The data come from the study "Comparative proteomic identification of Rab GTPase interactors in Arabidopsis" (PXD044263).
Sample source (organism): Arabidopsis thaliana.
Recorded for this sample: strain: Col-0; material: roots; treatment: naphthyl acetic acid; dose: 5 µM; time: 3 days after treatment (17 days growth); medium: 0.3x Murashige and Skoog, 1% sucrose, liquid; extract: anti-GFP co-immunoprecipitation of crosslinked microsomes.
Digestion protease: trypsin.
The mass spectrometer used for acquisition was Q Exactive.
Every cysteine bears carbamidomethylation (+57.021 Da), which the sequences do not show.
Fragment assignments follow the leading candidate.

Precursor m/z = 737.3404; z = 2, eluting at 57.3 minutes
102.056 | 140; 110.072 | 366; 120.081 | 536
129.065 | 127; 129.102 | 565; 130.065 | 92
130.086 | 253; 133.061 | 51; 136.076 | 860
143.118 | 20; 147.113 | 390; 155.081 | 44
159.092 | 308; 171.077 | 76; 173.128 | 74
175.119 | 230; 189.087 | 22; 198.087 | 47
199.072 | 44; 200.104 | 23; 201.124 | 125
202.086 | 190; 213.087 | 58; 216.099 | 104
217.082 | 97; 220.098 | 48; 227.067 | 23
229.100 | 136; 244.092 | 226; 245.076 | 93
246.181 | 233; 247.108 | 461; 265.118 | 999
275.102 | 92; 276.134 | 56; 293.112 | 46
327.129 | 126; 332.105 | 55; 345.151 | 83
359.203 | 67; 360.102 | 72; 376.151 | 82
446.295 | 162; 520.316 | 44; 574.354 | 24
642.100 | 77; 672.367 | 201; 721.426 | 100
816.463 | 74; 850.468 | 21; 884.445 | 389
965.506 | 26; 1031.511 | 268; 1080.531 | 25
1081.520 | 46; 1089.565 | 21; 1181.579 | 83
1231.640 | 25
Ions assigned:
| m/z | ion |
|---|---|
| 102.06 | a(1) |
| 120.08 | F immonium |
| 129.10 | y(1)-H2O |
| 130.09 | y(1)-NH3 |
| 136.08 | Y immonium |
| 147.11 | y(1) |
| 173.13 | internal-SI-CO |
| 189.09 | internal-TD-CO |
| 198.09 | internal-QS-H2O |
| 199.07 | internal-TD-H2O |
| 201.12 | internal-SI |
| 216.10 | internal-QS |
| 217.08 | internal-TD |
| 227.07 | internal-DE-H2O |
| 245.08 | internal-DE |
| 246.18 | y(2) |
| 265.12 | a(2) |
| 275.10 | b(2)-H2O |
| 276.13 | internal-FQ |
| 293.11 | b(2) |
| 360.10 | internal-DDE |
| 376.15 | b(3)-H2O |
| 446.30 | y(4) |
| 574.35 | y(5) |
| 721.43 | y(6) |
| 850.47 | y(7) |
| 965.51 | y(8) |
| 1080.53 | y(9) |
| 1181.58 | y(10) |
Peptide candidates:
* EYTDDEFQSIVK - 99%
Chemical formula: C65H96N14O25; Backbone bonds with an ion: 9 of 11; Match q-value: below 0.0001